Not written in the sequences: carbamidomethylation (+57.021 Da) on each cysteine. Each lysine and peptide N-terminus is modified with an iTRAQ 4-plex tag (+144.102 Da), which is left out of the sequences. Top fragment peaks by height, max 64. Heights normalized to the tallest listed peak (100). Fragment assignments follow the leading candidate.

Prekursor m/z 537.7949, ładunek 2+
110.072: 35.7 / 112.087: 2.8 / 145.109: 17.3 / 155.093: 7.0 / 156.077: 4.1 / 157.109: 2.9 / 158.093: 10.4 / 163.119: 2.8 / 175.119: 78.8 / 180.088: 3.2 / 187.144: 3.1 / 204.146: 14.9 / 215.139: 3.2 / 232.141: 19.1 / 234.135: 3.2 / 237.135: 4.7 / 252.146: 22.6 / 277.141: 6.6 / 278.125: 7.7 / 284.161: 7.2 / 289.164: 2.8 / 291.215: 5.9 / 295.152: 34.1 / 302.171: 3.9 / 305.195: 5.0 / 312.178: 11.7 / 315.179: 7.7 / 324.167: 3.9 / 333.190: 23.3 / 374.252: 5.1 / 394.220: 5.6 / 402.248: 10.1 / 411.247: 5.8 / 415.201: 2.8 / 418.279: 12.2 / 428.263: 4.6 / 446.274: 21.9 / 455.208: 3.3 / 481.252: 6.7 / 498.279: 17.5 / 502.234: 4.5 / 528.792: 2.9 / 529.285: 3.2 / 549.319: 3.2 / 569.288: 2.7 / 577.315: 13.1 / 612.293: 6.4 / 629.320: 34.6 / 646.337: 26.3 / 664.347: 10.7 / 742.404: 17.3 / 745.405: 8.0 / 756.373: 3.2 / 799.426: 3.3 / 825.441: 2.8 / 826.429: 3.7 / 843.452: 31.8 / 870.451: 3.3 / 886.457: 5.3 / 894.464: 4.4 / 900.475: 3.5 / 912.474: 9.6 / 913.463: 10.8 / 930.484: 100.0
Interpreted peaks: 110.072 -> imm H, 112.087 -> imm R-NH3, 145.109 -> intact tag, 157.109 -> y1-H2O, 158.093 -> y1-NH3, 175.119 -> y1, 187.144 -> internal TI-CO, 204.146 -> a1, 215.139 -> internal TI, 232.141 -> b1, 237.135 -> internal VH, 295.152 -> y2-NH3, 305.195 -> a2, 312.178 -> y2, 315.179 -> b2-H2O, 324.167 -> internal SVH, 333.190 -> b2, 394.220 -> y3-NH3, 411.247 -> y3, 418.279 -> a3, 428.263 -> b3-H2O, 446.274 -> b3, 455.208 -> internal MSVH, 481.252 -> y4-NH3, 498.279 -> y4, 528.792 -> parent-H2O^2, 529.285 -> parent-NH3^2, 549.319 -> a4, 577.315 -> b4, 612.293 -> y5-NH3, 629.320 -> y5, 646.337 -> b5-H2O, 664.347 -> b5, 742.404 -> y6, 745.405 -> b6-H2O, 825.441 -> y7-H2O, 826.429 -> y7-NH3, 843.452 -> y7, 900.475 -> b7
Sequence: STIMSVHR
Confidence in the match: very strong, 99%
Modifications: only the fixed ones | Molecular formula: C42[13C]3H79N14[15N]O13S | Monoisotopic mass: 1073.5773 Da | Precursor mass error: -2.0 ppm | Explained intensity: 68% | Bond coverage: 7 of 7 | From protein: ATP synthase peripheral stalk subunit OSCP, mitochondrial (Atp5po, Q9DB20) | Taxon: Mus musculus | Observed mass: 1073.575 Da | Order not fixed by the main ion series: none

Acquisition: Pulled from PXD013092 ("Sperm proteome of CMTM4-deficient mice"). Sample species: Mus musculus. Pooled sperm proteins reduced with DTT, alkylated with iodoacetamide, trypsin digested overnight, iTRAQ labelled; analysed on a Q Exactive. Sample conditions: material: sperm; itraq mix: Cmtm4 knockout and wild type. Proteins were proteolysed with trypsin. The measurements were made on Q Exactive.